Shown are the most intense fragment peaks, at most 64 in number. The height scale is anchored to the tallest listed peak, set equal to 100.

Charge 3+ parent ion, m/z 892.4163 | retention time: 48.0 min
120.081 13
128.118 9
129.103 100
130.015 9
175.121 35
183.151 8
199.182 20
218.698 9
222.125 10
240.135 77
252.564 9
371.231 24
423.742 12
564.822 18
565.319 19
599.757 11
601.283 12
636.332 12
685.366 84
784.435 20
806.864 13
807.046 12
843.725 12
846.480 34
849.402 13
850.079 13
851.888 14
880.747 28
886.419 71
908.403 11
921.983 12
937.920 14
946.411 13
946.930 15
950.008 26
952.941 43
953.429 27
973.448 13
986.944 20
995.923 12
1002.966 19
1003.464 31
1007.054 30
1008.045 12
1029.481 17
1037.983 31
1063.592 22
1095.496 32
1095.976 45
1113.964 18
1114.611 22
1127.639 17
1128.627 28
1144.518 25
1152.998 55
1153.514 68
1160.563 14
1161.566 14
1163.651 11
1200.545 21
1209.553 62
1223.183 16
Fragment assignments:
| m/z | ion |
|---|---|
| 175.12 | y1 |
| 240.14 | b2-H2O |
| 371.23 | b3 |
| 601.28 | b5 |
| 685.37 | y6 |
| 784.44 | y7 |
| 806.86 | b14-NH3++ |
| 849.40 | y22+++ |
| 851.89 | y14++ |
| 886.42 | prec-H2O+++ |
| 908.40 | y15-H2O++ |
| 946.41 | b16++ |
| 952.94 | y16++ |
| 986.94 | b17-H2O++ |
| 1029.48 | y9-NH3 |
| 1037.98 | y18++ |
| 1095.50 | y19++ |
| 1153.00 | y20++ |
| 1160.56 | y10 |
| 1161.57 | y10 isotope |
| 1200.55 | y21-H2O++ |
| 1209.55 | y21++ |
Candidate sequences:
  EKLDDAVAMIIYDNMMVPGINER with a calcium ion in place of two protons (+37.947 Da); the site is not settled (0.40)
Observed mass: 2674.227 Da

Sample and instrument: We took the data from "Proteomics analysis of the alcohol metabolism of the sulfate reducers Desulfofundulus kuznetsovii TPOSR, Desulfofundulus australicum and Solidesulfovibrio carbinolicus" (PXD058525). Sample conditions: material: cells; genotype: wild type; treatment: electron donor: ethanol; dose: 20 mM; medium: sulfate basal medium with cobalt and vitamin B12; time: mid-exponential phase. Cleavage enzyme: trypsin. Fragmentation by HCD; spectra measured on Orbitrap Exploris 480.